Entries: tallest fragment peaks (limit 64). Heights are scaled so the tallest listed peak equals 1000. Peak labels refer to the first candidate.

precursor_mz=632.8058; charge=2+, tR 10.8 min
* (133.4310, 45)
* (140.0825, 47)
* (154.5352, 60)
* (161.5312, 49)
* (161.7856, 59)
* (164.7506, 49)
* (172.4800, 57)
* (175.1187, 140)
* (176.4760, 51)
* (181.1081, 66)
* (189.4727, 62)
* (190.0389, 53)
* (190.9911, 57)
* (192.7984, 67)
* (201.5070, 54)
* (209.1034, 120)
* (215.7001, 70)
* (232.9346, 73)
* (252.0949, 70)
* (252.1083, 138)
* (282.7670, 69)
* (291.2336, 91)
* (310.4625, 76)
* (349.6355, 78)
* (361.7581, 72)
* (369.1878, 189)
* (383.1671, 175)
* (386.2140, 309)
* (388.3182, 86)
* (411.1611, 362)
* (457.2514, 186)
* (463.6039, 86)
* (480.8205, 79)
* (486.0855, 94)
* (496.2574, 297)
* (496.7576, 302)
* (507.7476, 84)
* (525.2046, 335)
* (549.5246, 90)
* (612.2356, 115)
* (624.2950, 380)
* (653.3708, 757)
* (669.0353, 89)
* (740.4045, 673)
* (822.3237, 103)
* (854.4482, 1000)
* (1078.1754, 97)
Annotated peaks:
- 175.12: y1
- 386.21: y3
- 457.25: y4
- 653.37: y6
- 740.40: y7
- 854.45: y8
- 496.26: y9(2+)
- 411.16: b4
- 525.20: b5
- 612.24: b6
- 369.19: y3-17
- 383.17: a4
- 624.30: parent-17(2+)
- 181.11: AH-28 internal
- 209.10: AH internal
- 252.11: HN internal
- 496.76: y9(2+) isotope
Call: DSAHNSPVAPNR, 0.99
Modified residues: none
Formula: C51H81N19O19
Calculated mass: 1263.5956 Da
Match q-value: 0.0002
Protein match: Chitin synthase 2 (CHS2, P14180)
Location: 81-92
Organism: Saccharomyces cerevisiae
Observed mass: 1263.597 Da
Order taken from the database: D1-A3, P7-V8, P10-N11

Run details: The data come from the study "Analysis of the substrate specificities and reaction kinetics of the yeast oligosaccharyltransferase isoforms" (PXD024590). Taxon: Saccharomyces cerevisiae. The sample: strain: BY4742 derivative; material: purified oligosaccharyltransferase complex; genotype: OST3 complex only (ost6 deletion, OST3 overexpression, OST4-1D4 tag); extract: tryptic peptides, EndoH deglycosylated. Protein cleavage by trypsin. Instrument: Q Exactive; fragmentation: HCD.